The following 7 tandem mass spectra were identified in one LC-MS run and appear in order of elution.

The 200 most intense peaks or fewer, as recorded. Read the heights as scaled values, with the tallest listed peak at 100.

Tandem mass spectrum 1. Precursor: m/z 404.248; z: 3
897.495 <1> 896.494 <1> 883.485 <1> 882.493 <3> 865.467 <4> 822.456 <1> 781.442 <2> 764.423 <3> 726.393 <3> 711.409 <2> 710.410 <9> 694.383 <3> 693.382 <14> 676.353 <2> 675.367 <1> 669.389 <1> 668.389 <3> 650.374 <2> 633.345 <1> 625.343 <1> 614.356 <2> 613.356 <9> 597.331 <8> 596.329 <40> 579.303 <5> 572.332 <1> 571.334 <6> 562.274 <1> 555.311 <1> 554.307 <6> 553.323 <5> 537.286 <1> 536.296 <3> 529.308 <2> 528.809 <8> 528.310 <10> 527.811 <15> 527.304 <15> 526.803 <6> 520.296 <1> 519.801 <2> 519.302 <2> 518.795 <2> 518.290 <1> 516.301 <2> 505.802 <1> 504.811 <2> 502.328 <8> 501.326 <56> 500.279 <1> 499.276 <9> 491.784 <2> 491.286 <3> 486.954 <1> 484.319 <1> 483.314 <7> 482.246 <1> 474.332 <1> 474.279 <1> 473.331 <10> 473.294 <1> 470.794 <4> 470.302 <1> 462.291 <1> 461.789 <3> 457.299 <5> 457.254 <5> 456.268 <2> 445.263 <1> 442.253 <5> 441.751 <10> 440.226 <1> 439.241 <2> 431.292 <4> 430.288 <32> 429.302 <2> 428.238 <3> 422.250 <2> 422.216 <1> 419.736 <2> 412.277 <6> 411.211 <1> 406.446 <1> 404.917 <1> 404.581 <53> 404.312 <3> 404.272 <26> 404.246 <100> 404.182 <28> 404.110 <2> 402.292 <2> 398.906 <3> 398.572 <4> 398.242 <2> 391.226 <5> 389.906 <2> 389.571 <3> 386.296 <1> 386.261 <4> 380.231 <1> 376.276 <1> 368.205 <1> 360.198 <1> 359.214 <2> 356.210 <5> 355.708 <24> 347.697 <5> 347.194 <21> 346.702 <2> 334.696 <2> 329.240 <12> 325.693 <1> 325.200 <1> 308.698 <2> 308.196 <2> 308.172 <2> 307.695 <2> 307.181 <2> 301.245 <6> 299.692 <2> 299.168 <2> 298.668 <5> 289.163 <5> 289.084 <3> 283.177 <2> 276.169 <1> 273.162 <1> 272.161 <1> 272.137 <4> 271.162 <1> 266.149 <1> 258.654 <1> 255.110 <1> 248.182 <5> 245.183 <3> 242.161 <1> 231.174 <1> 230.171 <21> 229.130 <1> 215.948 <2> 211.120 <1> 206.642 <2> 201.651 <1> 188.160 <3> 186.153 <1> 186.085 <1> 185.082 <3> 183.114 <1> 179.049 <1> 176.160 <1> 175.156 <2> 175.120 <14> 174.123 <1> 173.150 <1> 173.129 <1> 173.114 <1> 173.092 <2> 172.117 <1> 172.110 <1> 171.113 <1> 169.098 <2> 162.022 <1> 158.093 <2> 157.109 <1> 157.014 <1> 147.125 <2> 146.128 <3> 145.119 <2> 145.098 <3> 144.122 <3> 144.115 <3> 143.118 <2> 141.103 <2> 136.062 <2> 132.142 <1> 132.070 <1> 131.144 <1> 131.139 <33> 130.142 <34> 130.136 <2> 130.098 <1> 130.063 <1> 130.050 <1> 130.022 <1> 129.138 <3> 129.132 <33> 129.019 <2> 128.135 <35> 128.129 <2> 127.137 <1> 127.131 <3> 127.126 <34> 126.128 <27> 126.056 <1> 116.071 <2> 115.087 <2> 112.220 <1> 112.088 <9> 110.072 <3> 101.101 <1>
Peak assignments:
ion	m/z
R-NH3 immonium	112.088
reporter	126.128
reporter	127.126
reporter	127.131
reporter	127.137
reporter	128.129
reporter	128.135
reporter	129.132
reporter	129.138
reporter	130.136
reporter	130.142
reporter	131.139
reporter	131.144
reporter isotope	132.142
int AP-CO	141.103
int TA-CO	145.098
y1-H2O	157.109
y1-NH3	158.093
int AP	169.098
int TA	173.092
y1	175.120
whole tag	230.171
whole tag isotope	231.174
y4++	258.654
int APP	266.149
y2-NH3	272.137
y2	289.163
y5-NH3++	298.668
y5-NH3++ isotope	299.168
a1	301.245
y5++	307.181
int PAR	325.200
b1	329.240
y6-NH3++	347.194
y6-NH3++ isotope	347.697
y6++	355.708
y6++ isotope	356.210
y7++	391.226
precursor-H2O+++	398.242
precursor-NH3+++	398.572
precursor-NH3+++ isotope	398.906
a2	402.292
precursor+++	404.246
precursor+++ isotope	404.581
precursor+++ 2nd isotope	404.917
b2-H2O	412.277
int PPAR	422.250
y3-NH3	428.238
b2	430.288
b2 isotope	431.292
int PARN	439.241
y8++	441.751
y8++ isotope	442.253
y3	445.263
b7++	461.789
b7++ isotope	462.291
a3	473.331
a3 isotope	474.332
b3-H2O	483.314
b3-H2O isotope	484.319
y4-NH3	499.276
y4-NH3 isotope	500.279
b3	501.326
b3 isotope	502.328
y4	516.301
int PPARN	536.296
y5-NH3	596.329
y5-NH3 isotope	597.331
y5	613.356
y5 isotope	614.356
y6-NH3	693.382
y6-NH3 isotope	694.383
y6	710.410
y6 isotope	711.409
y7-NH3	764.423
y7	781.442
y8-NH3	865.467
y8	882.493
Candidates:
1. (tmt)-VTAPPARNR (99%)
Modified residues: a TMT 6/10/11-plex tag on the N-terminus
Chemical formula: C49[13C]4H92N17[15N]O14
Peptide ends: one end was not made by the enzyme
Residues the ladder does not order: none

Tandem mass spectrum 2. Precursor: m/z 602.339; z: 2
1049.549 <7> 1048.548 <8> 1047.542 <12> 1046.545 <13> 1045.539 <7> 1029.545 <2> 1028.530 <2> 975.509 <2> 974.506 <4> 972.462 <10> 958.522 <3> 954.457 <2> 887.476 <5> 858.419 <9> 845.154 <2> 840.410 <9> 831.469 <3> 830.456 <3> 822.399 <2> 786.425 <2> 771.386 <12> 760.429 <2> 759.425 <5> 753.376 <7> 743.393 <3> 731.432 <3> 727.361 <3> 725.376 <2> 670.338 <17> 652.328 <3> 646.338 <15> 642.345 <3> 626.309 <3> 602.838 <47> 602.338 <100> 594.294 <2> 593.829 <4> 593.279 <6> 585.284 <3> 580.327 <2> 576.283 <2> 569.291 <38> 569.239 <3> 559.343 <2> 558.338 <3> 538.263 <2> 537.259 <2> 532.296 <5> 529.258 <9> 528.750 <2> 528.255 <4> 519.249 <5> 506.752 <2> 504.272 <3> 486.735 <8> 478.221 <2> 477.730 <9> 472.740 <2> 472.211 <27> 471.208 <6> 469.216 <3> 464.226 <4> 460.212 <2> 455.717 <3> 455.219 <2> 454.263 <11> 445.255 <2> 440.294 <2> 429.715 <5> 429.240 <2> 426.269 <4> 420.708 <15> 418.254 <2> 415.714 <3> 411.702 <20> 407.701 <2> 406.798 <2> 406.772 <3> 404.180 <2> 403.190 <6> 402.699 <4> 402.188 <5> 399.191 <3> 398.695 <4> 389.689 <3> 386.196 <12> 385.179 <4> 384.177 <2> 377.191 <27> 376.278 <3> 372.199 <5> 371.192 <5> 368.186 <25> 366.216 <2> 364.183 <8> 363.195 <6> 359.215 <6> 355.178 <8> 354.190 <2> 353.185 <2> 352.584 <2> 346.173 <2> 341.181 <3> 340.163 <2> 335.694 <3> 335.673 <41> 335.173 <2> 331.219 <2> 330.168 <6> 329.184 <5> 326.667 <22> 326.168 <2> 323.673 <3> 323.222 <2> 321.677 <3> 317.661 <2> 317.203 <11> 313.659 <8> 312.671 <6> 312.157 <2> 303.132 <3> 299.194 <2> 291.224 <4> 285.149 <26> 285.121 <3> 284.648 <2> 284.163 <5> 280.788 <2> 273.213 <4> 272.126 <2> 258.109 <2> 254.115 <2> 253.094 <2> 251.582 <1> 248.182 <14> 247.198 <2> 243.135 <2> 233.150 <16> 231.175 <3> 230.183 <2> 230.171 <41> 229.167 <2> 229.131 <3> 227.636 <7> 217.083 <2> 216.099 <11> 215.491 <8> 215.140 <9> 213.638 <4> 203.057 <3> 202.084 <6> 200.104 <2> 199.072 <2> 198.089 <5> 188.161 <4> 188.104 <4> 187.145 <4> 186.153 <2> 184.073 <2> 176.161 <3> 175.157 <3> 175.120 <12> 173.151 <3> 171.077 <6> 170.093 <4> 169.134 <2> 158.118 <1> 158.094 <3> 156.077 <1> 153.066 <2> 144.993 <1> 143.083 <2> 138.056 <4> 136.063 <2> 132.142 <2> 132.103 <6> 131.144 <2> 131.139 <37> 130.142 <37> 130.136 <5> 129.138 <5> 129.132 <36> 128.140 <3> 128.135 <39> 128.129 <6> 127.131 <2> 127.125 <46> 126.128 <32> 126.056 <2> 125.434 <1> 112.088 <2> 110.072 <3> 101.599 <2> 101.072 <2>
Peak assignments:
ion	m/z
Q immonium	101.072
R-NH3 immonium	112.088
reporter	126.128
reporter	127.125
reporter	127.131
reporter	128.129
reporter	128.135
reporter	128.140
reporter	129.132
reporter	129.138
reporter	130.136
reporter	130.142
reporter	131.139
reporter	131.144
reporter isotope	132.142
y1-NH3	158.094
y1	175.120
y2-NH3	229.131
whole tag	230.171
whole tag isotope	231.175
b1	317.203
b2	418.254
y4	445.255
b3	532.296
y5	558.338
y5 isotope	559.343
precursor-NH3++	593.829
precursor++	602.338
precursor++ isotope	602.838
b4	646.338
a5	731.432
b5	759.425
b5 isotope	760.429
y7	786.425
b6	830.456
y8	887.476
b7	958.522
b8	1029.545
Candidates:
1. (tmt)-STNNIAQAR (85%)
Modified residues: a TMT 6/10/11-plex tag on the N-terminus
Chemical formula: C46[13C]4H87N16[15N]O17
Peptide ends: one end was not made by the enzyme
Residues the ladder does not order: none

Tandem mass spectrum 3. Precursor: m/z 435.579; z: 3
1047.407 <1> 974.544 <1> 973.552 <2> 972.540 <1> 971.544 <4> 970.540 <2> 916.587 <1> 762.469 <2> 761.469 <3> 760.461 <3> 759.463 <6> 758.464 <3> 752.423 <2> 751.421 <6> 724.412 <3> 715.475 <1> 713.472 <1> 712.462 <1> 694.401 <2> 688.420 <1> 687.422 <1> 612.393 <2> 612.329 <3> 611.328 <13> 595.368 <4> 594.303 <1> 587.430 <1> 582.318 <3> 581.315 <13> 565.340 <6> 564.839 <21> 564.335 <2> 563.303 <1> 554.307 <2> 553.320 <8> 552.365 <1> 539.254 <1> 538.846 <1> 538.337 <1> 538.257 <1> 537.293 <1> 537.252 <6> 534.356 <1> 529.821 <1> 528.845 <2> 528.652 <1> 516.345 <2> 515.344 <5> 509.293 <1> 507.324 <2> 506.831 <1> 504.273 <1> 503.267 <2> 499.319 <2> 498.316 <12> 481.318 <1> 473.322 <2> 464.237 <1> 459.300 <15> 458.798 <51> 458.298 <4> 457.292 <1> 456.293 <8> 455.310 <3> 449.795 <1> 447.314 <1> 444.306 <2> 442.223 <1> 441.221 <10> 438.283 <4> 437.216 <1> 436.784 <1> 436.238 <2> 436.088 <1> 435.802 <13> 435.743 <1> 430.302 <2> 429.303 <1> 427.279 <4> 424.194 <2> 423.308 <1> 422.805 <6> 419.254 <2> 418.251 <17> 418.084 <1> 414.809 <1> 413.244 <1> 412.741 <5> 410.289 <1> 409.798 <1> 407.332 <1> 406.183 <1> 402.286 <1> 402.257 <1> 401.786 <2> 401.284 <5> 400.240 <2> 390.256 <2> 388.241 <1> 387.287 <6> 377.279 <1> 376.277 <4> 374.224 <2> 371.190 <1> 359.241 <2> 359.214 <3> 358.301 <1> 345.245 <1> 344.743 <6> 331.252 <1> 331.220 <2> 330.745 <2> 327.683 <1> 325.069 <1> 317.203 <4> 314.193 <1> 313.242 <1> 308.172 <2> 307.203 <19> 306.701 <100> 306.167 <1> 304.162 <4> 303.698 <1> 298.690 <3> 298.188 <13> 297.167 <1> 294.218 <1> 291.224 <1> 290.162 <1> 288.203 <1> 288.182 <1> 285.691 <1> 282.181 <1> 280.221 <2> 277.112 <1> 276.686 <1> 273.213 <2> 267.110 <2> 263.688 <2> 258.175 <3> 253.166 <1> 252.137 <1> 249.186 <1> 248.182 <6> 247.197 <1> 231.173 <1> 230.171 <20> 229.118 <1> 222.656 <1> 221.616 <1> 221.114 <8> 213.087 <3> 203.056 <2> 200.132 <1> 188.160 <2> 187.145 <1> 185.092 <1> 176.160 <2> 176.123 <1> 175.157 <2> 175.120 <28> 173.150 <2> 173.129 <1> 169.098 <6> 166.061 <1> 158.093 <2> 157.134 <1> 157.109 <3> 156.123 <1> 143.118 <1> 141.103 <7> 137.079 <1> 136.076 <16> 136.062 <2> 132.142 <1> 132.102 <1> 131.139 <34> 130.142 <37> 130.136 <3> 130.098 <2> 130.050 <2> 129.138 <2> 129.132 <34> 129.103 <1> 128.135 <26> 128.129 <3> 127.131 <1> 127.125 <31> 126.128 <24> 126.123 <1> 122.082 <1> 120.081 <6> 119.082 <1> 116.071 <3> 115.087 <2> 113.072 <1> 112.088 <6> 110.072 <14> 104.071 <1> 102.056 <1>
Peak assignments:
ion	m/z
E immonium	102.056
H immonium	110.072
R-NH3 immonium	112.088
reporter	126.123
reporter	126.128
reporter	127.125
reporter	127.131
reporter	128.129
reporter	128.135
reporter	129.132
reporter	129.138
reporter	130.136
reporter	130.142
reporter	131.139
reporter isotope	132.142
Y immonium	136.076
Y immonium isotope	137.079
y1-H2O	157.109
y1-NH3	158.093
y1	175.120
y1 isotope	176.123
y3++	221.114
y3++ isotope	221.616
whole tag	230.171
whole tag isotope	231.173
y2	304.162
y5++	306.167
int GIH	308.172
b1	317.203
a2	390.256
b2-H2O	400.240
b2	418.251
b2 isotope	419.254
y3-NH3	424.194
int GIHE	437.216
y3	441.221
y3 isotope	442.223
a3	553.320
y4	554.307
b3-H2O	563.303
b3	581.315
b3 isotope	582.318
y5-NH3	594.303
y5	611.328
y5 isotope	612.329
b4	694.401
y6	724.412
b5	751.421
b5 isotope	752.423
Candidates:
1. (tmt)-STYLGIHER (99%)
Modified residues: a TMT 6/10/11-plex tag on the N-terminus
Chemical formula: C55[13C]4H94N15[15N]O17
Residues the ladder does not order: none

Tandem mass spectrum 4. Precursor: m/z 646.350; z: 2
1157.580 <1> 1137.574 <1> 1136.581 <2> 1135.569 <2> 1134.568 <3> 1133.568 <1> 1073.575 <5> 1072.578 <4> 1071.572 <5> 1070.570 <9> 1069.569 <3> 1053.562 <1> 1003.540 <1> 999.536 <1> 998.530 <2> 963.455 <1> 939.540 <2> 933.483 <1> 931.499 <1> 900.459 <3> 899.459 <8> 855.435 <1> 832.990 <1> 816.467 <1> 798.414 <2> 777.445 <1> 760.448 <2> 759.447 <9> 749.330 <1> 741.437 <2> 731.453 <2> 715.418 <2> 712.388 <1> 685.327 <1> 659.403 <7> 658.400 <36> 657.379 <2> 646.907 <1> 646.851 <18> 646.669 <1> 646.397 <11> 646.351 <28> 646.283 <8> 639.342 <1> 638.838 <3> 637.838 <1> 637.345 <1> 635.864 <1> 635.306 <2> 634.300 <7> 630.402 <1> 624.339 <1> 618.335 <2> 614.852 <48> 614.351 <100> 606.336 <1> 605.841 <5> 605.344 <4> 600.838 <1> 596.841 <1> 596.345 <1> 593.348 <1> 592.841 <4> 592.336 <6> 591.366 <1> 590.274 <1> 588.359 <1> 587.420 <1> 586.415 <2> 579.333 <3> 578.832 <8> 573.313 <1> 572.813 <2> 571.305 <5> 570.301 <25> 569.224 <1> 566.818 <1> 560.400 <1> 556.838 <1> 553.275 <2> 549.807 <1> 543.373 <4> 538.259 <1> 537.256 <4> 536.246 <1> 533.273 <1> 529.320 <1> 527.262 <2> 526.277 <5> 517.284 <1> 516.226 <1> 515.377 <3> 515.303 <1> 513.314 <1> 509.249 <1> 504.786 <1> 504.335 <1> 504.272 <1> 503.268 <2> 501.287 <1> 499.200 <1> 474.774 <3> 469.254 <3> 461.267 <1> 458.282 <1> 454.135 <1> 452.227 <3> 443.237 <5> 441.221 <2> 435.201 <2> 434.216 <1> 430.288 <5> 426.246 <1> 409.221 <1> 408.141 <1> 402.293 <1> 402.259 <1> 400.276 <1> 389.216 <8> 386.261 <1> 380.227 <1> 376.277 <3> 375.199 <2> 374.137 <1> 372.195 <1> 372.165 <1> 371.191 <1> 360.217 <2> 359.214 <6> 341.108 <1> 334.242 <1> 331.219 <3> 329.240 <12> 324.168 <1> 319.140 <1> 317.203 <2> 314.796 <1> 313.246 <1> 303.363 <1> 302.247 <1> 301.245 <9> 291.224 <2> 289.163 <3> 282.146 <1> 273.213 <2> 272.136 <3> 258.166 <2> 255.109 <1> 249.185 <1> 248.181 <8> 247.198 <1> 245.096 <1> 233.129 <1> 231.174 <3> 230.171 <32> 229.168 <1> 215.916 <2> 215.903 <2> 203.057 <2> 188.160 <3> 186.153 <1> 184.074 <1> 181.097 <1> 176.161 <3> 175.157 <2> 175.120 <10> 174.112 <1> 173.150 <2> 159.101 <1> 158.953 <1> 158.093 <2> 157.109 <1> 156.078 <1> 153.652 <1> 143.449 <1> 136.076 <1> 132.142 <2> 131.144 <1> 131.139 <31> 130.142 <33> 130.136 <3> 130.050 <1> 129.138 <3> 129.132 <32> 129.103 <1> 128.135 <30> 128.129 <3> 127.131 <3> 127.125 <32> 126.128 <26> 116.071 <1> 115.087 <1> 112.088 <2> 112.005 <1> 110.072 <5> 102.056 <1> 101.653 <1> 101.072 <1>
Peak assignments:
ion	m/z
R-NH3 immonium	112.088
reporter	126.128
reporter	127.125
reporter	127.131
reporter	128.129
reporter	128.135
reporter	129.132
reporter	129.138
reporter	130.136
reporter	130.142
reporter	131.139
reporter	131.144
reporter isotope	132.142
y1-H2O	157.109
y1-NH3	158.093
y1	175.120
whole tag	230.171
whole tag isotope	231.174
y2-NH3	272.136
y2	289.163
a1	301.245
a1 isotope	302.247
b1	329.240
a2	402.293
b2	430.288
y4-CH4SO	469.254
a3	515.377
y4-NH3	516.226
b3	543.373
y5-CH4SO	570.301
y5-CH4SO isotope	571.305
precursor-CH4SO++	614.351
precursor-CH4SO++ isotope	614.852
a4	630.402
y5	634.300
y5 isotope	635.306
precursor-H2O++	637.345
precursor-NH3++	637.838
precursor++	646.351
precursor++ isotope	646.851
b4	658.400
b4 isotope	659.403
y6-CH4SO	685.327
a5	731.453
b5-H2O	741.437
y6	749.330
b5	759.447
b5 isotope	760.448
y7-CH4SO	798.414
y8-CH4SO	899.459
y8-CH4SO isotope	900.459
b7-CH4SO	939.540
y8	963.455
b7	1003.540
Candidates:
1. (tmt)-VTLDTPM(ox)NR (95%)
Modified residues: a TMT 6/10/11-plex tag on the N-terminus and oxidation on M7
Chemical formula: C51[13C]4H95N14[15N]O18S
Peptide ends: one end was not made by the enzyme
Residues the ladder does not order: P6-M7

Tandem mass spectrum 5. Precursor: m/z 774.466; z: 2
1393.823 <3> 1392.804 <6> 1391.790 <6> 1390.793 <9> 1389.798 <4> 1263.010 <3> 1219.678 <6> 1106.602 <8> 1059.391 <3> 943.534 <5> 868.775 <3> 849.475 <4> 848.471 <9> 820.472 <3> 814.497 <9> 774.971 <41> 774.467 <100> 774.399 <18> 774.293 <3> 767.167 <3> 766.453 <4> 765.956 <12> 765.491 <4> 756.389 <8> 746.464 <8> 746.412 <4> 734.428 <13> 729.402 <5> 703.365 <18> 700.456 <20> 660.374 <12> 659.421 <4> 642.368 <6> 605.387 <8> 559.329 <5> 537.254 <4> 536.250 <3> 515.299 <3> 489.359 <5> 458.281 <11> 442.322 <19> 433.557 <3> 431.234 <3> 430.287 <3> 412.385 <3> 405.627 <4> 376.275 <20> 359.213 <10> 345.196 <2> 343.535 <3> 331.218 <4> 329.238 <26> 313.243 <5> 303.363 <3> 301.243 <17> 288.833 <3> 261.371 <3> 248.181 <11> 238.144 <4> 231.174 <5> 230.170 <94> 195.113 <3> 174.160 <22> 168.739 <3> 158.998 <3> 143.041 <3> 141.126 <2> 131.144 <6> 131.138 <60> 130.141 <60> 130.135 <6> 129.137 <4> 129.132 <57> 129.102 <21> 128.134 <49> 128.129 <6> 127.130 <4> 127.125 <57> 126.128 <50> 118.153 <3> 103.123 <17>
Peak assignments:
ion	m/z
reporter	126.128
reporter	127.125
reporter	127.130
reporter	128.129
reporter	128.134
reporter	129.132
reporter	129.137
reporter	130.135
reporter	130.141
reporter	131.138
reporter	131.144
whole tag	230.170
whole tag isotope	231.174
a1	301.243
b1	329.238
y1	376.275
b2	442.322
y2	489.359
b3	605.387
y4	700.456
b4	734.428
precursor-NH3++	765.956
precursor-NH3++ isotope	766.453
precursor++	774.467
precursor++ isotope	774.971
y5	814.497
a5	820.472
b5	848.471
b5 isotope	849.475
y6	943.534
y7	1106.602
y8	1219.678
Candidates:
1. (tmt)-VLYENPNLK(tmt) (99%)
Modified residues: a TMT 6/10/11-plex tag on the N-terminus and a TMT 6/10/11-plex tag on K9
Chemical formula: C66[13C]8H120N14[15N]2O19
Peptide ends: one end was not made by the enzyme
Residues the ladder does not order: P6-N7

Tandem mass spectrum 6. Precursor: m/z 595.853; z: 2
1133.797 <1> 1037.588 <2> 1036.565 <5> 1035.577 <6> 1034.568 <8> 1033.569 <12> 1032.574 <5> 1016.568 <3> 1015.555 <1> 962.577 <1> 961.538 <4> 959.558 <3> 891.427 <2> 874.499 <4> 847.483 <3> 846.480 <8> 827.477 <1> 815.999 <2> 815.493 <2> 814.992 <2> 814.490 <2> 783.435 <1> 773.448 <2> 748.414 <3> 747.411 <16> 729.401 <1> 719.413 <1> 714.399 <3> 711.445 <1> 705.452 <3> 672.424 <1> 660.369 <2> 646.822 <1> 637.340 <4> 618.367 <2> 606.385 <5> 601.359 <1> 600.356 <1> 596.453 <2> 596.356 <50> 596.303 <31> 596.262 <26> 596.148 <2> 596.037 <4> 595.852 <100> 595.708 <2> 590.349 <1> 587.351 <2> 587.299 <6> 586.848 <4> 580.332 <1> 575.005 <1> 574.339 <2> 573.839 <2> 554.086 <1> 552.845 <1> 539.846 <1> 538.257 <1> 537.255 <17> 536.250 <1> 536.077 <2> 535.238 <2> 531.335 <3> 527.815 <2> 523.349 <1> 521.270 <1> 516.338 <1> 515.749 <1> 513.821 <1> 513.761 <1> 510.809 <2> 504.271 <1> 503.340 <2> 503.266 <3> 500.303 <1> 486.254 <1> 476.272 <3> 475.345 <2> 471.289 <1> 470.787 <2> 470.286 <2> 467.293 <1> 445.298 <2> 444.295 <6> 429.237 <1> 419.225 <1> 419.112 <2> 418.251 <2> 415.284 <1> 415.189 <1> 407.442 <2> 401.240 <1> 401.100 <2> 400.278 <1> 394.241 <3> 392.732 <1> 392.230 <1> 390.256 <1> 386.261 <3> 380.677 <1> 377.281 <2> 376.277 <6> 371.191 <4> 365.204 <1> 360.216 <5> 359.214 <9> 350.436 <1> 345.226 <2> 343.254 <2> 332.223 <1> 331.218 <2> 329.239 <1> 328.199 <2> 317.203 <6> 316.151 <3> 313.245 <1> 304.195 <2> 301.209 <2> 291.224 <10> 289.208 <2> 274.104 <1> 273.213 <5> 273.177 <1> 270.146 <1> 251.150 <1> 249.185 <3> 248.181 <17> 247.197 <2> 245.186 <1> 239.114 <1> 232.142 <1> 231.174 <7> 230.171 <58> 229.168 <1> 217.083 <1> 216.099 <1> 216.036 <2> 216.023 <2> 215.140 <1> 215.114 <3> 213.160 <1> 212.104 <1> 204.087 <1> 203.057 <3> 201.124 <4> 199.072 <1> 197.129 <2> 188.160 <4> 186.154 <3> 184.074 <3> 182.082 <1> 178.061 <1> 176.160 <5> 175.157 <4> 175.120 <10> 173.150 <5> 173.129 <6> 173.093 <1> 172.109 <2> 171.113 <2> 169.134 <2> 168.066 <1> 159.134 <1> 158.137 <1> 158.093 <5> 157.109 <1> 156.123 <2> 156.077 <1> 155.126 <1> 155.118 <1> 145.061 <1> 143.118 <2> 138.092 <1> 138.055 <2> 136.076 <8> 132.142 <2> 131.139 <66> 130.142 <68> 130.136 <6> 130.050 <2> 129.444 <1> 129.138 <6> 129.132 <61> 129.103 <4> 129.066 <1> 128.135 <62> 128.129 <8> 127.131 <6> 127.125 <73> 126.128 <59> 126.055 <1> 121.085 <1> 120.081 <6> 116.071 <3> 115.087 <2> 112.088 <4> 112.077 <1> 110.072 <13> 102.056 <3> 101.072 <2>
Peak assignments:
ion	m/z
E immonium	102.056
R-NH3 immonium	112.088
reporter	126.128
reporter	127.125
reporter	127.131
reporter	128.129
reporter	128.135
reporter	129.132
reporter	129.138
reporter	130.136
reporter	130.142
reporter	131.139
reporter isotope	132.142
y1-H2O	157.109
y1-NH3	158.093
y1	175.120
y2-NH3	215.114
whole tag	230.171
whole tag isotope	231.174
y2	232.142
a1	289.208
int SEV	316.151
b1	317.203
y3-NH3	328.199
y3	345.226
a2	390.256
b2	418.251
y8-NH3++	429.237
y4	444.295
y4 isotope	445.298
a3	503.340
b3	531.335
precursor-H2O++	586.848
precursor-H2O++ isotope	587.351
precursor++	595.852
b4-H2O	600.356
b4	618.367
y6	660.369
a5	719.413
b5-H2O	729.401
b5	747.411
b5 isotope	748.414
y7	773.448
b6	846.480
b6 isotope	847.483
y8	874.499
b7	959.558
Candidates:
1. (tmt)-STISEVLGR (99%)
Modified residues: a TMT 6/10/11-plex tag on the N-terminus
Chemical formula: C48[13C]4H92N13[15N]O17
Peptide ends: one end was not made by the enzyme
Residues the ladder does not order: none

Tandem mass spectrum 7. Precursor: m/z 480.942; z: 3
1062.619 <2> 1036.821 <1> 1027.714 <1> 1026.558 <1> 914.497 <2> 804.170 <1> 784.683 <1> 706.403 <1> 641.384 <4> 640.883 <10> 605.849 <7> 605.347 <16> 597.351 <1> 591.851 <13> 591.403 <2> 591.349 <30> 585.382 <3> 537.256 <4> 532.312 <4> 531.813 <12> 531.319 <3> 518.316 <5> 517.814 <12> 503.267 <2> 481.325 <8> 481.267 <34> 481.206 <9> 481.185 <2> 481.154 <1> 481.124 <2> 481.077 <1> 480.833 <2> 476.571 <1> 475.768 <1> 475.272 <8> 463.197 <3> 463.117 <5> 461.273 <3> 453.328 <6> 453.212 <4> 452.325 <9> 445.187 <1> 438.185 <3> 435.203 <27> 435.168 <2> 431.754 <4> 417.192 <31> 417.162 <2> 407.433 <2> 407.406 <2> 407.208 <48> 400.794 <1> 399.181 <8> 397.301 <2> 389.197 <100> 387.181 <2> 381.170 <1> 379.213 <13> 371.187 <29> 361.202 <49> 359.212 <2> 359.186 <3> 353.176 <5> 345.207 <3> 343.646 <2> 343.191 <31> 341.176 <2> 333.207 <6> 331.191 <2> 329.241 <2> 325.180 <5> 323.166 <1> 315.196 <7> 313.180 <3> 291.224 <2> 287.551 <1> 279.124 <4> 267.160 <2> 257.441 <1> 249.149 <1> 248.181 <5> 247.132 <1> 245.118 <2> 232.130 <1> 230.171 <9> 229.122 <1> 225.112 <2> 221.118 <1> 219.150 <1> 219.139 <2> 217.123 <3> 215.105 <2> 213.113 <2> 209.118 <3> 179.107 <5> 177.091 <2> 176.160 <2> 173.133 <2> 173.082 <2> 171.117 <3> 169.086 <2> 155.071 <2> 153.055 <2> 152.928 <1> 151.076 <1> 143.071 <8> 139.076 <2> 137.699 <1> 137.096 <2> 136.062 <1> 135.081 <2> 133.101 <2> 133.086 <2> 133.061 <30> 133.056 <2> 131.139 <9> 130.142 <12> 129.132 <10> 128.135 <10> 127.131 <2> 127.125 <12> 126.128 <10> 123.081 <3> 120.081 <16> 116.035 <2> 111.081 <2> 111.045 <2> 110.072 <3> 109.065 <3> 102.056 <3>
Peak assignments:
ion	m/z
E immonium	102.056
y1-NH3	116.035
F immonium	120.081
reporter	126.128
reporter	127.125
reporter	127.131
reporter	128.135
reporter	129.132
reporter	130.142
reporter	131.139
y1	133.061
y2-NH3	215.105
whole tag	230.171
y2	232.130
b1	329.241
y6-H2O++	359.212
b5++	431.754
b6++	475.272
b7++	531.813
b7++ isotope	532.312
b3	605.347
b4	706.403
b7	1062.619
Candidates:
1. (tmt)-VEFTRSLFVN (90%)
Modified residues: a TMT 6/10/11-plex tag on the N-terminus
Chemical formula: C64[13C]4H106N15[15N]O18
Peptide ends: one end was not made by the enzyme
Residues the ladder does not order: E2-F3

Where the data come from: Origin (species): Homo sapiens. The study develops a quantitative immunopeptidomics platform that uses heavy isotope-coded peptide MHC standards and TMT multiplexing to measure MHC class I peptide repertoire changes. Melanoma cell lines were treated with the CDK4/6 inhibitor palbociclib (1 or 10 µM, 72 h) or DMSO, with three biological replicates per condition pooled into TMT 6-plex runs; interferon-gamma stimulation was also profiled. Sample details: strain: SK-MEL-28; material: cultured cells; extract: MHC class I immunoprecipitated peptides. Digested with trypsin. The spectra come from Q Exactive HF, and fragmentation was by HCD.